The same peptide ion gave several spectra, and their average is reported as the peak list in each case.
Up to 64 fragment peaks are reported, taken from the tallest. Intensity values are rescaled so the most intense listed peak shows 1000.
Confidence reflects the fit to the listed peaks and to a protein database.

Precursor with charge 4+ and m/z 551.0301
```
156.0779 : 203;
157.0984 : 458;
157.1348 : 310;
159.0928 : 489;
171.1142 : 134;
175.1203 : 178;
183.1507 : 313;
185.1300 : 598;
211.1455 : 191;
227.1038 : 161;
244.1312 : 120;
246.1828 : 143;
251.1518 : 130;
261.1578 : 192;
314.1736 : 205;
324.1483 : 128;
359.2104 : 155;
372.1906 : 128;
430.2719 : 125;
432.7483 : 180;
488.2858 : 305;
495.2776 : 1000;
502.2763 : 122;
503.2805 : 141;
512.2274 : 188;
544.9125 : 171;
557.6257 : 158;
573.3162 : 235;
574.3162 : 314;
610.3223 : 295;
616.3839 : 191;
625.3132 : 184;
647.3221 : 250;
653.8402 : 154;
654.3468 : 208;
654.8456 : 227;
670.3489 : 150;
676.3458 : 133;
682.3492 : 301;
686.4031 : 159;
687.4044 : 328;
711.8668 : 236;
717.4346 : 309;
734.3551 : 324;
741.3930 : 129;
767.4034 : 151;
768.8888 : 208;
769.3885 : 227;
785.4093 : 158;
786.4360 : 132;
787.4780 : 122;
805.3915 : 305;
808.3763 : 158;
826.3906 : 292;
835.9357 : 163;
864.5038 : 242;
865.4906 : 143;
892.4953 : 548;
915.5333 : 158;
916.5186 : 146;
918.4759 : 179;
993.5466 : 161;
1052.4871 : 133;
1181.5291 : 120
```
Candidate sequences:
#1 GVSTWHLNSPEEFTKVQNK (prob. 99%)
Share of listed intensity explained: 32% | Species: Escherichia coli | Order not shown by the fragments: G1-V2, T4-W5, L7-N8, P10-E11, V16-Q17, N18-K19
Ions assigned:
immonium W	159.0928
b2	157.0984
y6	717.4346
y4	488.2858
y17³⁺	682.3492
y10²⁺	610.3223
y7	864.5038
y11²⁺ 13C2	654.8456
y11²⁺ 13C	654.3468
y2	261.1578
y5	616.3839
internal STWH	512.2274
y7²⁺	432.7483
y14²⁺	835.9357
y8	993.5466
y14³⁺	557.6257
y11²⁺	653.8402
y13²⁺	767.4034
y3-NH3	372.1906
b3	244.1312

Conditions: Organism of origin: Escherichia coli. Tandem mass spectra were obtained by HCD.